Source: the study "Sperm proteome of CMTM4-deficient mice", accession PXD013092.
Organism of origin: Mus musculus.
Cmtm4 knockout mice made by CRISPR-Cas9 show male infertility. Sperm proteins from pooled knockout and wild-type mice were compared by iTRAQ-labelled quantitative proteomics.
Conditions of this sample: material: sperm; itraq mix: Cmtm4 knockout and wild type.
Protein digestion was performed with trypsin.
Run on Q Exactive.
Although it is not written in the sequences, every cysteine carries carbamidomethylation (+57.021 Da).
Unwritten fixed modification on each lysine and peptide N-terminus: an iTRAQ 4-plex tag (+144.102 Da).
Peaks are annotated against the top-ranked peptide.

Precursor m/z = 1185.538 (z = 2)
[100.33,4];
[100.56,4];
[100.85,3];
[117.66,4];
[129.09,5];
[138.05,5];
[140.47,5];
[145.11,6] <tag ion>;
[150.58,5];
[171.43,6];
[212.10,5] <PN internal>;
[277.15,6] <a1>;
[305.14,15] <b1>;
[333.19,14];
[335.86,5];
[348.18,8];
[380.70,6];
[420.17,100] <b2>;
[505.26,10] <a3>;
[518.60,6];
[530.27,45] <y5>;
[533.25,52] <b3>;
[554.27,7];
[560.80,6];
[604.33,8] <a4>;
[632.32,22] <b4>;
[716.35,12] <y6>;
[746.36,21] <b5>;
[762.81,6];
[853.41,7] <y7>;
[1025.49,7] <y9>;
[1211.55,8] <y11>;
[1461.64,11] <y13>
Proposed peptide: CDLVNYSYGEATHWPNSGR
P(correct): 0.99
Alternative assignments: none
Mods: only the fixed ones; Explained intensity: 77%; Backbone bonds with an ion: 11 of 18; Protein: Tripeptidyl-peptidase 2 (Tpp2, Q64514); Location: 322-340; Taxon: Mus musculus